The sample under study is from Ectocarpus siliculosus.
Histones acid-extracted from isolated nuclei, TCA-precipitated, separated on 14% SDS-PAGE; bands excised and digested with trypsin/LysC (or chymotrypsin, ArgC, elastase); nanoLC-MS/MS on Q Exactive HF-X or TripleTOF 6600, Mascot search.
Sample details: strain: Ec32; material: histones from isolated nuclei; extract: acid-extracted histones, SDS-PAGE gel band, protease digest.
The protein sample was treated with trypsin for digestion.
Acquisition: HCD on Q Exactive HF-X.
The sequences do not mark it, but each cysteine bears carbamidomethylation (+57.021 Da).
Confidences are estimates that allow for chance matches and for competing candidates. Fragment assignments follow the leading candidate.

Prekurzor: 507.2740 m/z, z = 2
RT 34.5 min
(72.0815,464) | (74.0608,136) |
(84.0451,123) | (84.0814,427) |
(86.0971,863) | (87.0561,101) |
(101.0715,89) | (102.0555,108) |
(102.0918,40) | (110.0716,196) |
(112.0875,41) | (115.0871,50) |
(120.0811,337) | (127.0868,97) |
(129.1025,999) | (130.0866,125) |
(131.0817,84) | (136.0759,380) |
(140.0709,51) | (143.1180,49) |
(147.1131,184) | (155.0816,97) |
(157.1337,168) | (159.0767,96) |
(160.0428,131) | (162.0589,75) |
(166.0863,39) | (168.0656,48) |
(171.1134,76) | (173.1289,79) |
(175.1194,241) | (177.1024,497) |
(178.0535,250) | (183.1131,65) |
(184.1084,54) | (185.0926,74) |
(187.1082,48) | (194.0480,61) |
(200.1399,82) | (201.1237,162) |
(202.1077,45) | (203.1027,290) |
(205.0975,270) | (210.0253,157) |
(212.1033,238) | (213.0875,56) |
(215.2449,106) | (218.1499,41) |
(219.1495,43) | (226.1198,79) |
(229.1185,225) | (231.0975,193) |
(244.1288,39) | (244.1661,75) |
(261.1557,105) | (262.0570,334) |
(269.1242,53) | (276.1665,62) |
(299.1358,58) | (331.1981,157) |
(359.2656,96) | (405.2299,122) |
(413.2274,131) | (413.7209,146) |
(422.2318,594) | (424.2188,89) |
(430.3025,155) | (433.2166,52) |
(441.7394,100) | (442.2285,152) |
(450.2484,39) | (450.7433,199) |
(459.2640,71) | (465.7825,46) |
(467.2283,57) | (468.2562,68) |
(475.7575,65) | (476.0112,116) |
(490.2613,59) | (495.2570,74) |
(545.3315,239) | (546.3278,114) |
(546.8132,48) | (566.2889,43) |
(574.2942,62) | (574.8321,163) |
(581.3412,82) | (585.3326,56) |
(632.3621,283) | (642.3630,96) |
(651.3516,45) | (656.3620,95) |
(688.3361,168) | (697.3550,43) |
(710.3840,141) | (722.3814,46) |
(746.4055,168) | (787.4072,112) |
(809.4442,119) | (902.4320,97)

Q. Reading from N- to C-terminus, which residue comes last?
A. It is lysine (K).

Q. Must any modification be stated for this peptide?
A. The answer is no.

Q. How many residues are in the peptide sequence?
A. Residues: 9.

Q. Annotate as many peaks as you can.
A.
m/z 72.0815: immonium V
m/z 84.0451: immonium E-H2O
m/z 84.0814: immonium K-NH3
m/z 86.0971: immonium L/I
m/z 102.0555: immonium E
m/z 110.0716: immonium H
m/z 120.0811: immonium F
m/z 129.1025: y1-H2O+
m/z 130.0866: y1-NH3+
m/z 147.1131: y1+
m/z 177.1024: a2+
m/z 205.0975: b2+
m/z 226.1198: y4-NH3++
m/z 244.1661: y2+
m/z 331.1981: y3+
m/z 405.2299: y7++
m/z 450.2484: y4-H2O+
m/z 467.2283: internal EIHS
m/z 468.2562: y4+
m/z 581.3412: y5+
m/z 710.3840: y6+

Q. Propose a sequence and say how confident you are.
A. GFVEIHSPK
Confidence: 99%
Other contenders: n/a
Further peaks fit a co-eluting peptide: TEEALKEAGVAYNK [z=3] - b2+ 231.0975, y2+ 261.1557, y3+ 424.2188, y4+ 495.2570, y6+ 651.3516, y7+ 722.3814